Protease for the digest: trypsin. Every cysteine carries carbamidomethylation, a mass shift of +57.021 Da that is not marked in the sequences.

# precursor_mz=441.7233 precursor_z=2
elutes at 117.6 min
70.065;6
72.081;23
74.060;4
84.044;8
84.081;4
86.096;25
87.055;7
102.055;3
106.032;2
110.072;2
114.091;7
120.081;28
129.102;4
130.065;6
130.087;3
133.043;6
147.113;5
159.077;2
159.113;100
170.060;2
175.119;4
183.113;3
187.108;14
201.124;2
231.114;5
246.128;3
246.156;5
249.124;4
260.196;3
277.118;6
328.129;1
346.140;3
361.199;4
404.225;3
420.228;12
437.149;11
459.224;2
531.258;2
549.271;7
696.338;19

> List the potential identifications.
SVFECLK
Estimated probability: 99%

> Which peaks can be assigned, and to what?
V immonium at 72.081, E-H2O immonium at 84.044, K-NH3 immonium at 84.081, L/I immonium at 86.096, E immonium at 102.055, F immonium at 120.081, y1-H2O at 129.102, y1-NH3 at 130.087, C(cam) immonium at 133.043, y1 at 147.113, a2 at 159.113, b2 at 187.108, int. FE-CO at 249.124, y2 at 260.196, int. FE at 277.118, y3 at 420.228, int. FEC at 437.149, y4-H2O at 531.258, y4 at 549.271, y5 at 696.338

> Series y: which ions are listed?
y1, y2, y3, y4 and y5.